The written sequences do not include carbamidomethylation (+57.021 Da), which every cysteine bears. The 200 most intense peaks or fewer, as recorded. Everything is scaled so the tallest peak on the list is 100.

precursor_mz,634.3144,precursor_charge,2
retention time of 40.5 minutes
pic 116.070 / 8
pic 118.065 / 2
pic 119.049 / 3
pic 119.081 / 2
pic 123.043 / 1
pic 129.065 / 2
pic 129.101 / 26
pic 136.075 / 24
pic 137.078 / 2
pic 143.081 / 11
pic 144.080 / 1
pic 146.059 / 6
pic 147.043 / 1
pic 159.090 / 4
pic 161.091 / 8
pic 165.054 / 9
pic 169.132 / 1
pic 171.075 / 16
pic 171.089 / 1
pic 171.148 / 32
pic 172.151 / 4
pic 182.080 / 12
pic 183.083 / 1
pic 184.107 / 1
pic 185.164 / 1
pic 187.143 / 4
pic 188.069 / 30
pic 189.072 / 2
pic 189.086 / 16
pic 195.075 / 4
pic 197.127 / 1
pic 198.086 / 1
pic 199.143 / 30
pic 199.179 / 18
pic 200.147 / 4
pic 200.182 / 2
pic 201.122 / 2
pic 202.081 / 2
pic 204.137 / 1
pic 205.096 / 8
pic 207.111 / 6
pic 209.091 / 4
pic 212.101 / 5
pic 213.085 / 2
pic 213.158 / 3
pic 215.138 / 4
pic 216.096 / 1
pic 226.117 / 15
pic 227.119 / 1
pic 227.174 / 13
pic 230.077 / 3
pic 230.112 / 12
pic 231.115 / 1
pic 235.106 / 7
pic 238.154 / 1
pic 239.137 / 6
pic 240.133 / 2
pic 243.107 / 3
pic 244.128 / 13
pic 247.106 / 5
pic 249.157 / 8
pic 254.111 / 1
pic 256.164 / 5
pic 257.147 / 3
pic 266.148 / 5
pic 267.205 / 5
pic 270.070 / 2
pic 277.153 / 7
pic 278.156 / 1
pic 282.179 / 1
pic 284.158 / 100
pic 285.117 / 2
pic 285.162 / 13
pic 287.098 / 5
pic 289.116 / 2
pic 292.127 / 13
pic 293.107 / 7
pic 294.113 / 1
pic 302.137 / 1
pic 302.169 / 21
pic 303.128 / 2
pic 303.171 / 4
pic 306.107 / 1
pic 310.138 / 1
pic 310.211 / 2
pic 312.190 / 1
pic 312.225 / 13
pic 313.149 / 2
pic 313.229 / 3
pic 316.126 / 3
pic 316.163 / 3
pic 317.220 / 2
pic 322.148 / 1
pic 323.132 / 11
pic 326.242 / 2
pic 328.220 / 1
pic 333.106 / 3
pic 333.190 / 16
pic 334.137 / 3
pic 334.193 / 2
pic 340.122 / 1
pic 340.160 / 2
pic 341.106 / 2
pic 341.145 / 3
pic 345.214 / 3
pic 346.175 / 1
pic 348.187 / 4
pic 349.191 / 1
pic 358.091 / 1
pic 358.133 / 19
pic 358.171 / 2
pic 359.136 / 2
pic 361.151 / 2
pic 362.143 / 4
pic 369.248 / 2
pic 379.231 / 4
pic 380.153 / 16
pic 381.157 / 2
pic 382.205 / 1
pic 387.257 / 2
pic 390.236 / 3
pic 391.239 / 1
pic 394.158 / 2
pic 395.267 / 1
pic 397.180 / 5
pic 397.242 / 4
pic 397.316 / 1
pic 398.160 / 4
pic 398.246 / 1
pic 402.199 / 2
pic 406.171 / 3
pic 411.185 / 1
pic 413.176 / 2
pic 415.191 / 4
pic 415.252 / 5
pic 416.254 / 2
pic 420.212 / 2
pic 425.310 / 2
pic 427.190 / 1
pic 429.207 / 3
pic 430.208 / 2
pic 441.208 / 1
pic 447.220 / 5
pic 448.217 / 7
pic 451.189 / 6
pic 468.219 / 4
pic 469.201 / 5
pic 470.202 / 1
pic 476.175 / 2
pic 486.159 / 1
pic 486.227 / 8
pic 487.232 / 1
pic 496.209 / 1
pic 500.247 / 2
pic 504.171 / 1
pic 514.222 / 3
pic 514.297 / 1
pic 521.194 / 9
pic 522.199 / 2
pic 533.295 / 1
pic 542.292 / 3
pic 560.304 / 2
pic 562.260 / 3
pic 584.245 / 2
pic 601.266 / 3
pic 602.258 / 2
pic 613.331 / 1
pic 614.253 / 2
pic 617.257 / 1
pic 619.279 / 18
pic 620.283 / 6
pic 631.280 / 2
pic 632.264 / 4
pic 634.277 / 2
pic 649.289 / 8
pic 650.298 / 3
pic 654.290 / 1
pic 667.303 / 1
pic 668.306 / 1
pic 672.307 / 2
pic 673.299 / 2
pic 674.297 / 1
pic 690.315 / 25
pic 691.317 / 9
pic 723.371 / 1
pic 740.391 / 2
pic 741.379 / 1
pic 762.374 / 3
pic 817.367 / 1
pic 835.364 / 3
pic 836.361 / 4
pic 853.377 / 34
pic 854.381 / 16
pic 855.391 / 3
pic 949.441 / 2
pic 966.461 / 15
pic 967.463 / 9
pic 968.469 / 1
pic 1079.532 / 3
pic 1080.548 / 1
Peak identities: 136.075 Imm-Y; 137.078 Imm-Y+i; 159.090 Imm-W; 161.091 a2; 171.075 b2-H2O; 189.086 b2; 205.096 y1; 243.107 internal AGN; 284.158 b3-H2O; 285.162 b3-H2O+i; 287.098 internal GND; 292.127 internal YAG; 302.169 b3; 303.171 b3+i; 310.211 internal TIL-H2O; 316.163 y2-NH3; 328.220 internal TIL; 333.190 y2; 334.193 y2+i; 348.187 internal LYA; 349.191 internal LYA+i; 358.133 internal AGND; 358.171 internal NDK; 359.136 internal AGND+i; 387.257 a4; 390.236 internal ILY; 391.239 internal ILY+i; 397.242 b4-H2O; 398.246 b4-H2O+i; 406.171 internal YAGN; 415.191 internal GNDK; 415.252 b4; 416.254 b4+i; 427.190 y7²⁺; 430.208 y3-H2O; 448.217 y3; 560.304 b5-H2O; 562.260 y4; 601.266 y5-H2O; 602.258 y5-NH3; 619.279 y5; 620.283 y5+i; 672.307 y6-H2O; 690.315 y6; 691.317 y6+i; 835.364 y7-H2O; 853.377 y7; 854.381 y7+i; 855.391 y7+2i; 949.441 y8-NH3; 966.461 y8; 967.463 y8+i; 968.469 y8+2i
Proposed peptide: STILYAGNDKW (99%)
Mods: none
Mass error: -8.0 ppm
Explained intensity: 45%
Measured neutral mass: 1266.614 Da
Residues the ladder does not order: S1-T2

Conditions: This one is from Homo sapiens. Fragmentation | HCD.